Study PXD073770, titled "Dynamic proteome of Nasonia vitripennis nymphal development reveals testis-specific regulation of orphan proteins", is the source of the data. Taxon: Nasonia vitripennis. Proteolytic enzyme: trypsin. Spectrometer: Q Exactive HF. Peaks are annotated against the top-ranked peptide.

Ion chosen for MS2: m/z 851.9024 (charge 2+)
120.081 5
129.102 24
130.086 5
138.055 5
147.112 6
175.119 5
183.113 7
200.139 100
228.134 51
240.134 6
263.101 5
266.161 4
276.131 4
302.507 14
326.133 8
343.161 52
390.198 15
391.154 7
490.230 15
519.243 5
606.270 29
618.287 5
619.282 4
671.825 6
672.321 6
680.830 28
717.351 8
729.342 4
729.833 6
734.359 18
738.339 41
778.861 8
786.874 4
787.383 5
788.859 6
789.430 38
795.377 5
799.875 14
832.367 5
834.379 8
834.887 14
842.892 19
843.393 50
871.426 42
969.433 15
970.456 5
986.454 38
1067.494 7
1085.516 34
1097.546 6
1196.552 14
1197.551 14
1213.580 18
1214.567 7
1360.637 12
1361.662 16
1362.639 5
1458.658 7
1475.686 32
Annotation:
* 147.112 = y1 +K
* 390.198 = y3 +NE
* 519.243 = y4 +E
* 606.270 = y5 +S
* 734.359 = y6 +K
* 871.426 = y7 +H
* 986.454 = y8 +D
* 1085.516 = y9 +V
* 1213.580 = y10 +Q
* 1360.637 = y11 +F
* 680.830 = y11²⁺
* 1475.686 = y12 +D
* 738.339 = y12²⁺
* 228.134 = b2 +NI
* 343.161 = b3 +D
* 490.230 = b4 +F
* 618.287 = b5 +Q
* 717.351 = b6 +V
* 832.367 = b7 +D
* 969.433 = b8 +H
* 1097.546 = b9 +K
* 778.861 = b13²⁺
* 129.102 = y1-H2O
* 130.086 = y1-NH3
* 1067.494 = y9-H2O
* 1196.552 = y10-NH3
* 671.825 = y11-H2O²⁺
* 672.321 = y11-NH3²⁺
* 1458.658 = y12-NH3
* 729.342 = y12-H2O²⁺
* 729.833 = y12-NH3²⁺
* 326.133 = b3-NH3
* 200.139 = a2
* 842.892 = precursor-H2O²⁺
* 843.393 = precursor-NH3²⁺
* 263.101 = int. DF
* 266.161 = int. HK
* 120.081 = F immonium
* 1197.551 = y10-NH3 M+1
Top candidate: NIDFQVDHKSENEK (high, 99%)
Molecular formula: C72H111N21O27
Theoretical neutral mass: 1701.7958 Da
Matched intensity: 81%
Bonds covered: 11 of 13
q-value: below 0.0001
Protein: Apolipophorins (100120378, A0A7M7G5E8)
Location: 1845-1858
Measured neutral mass: 1701.790 Da
Order not shown by the fragments: N1-I2, N12-E13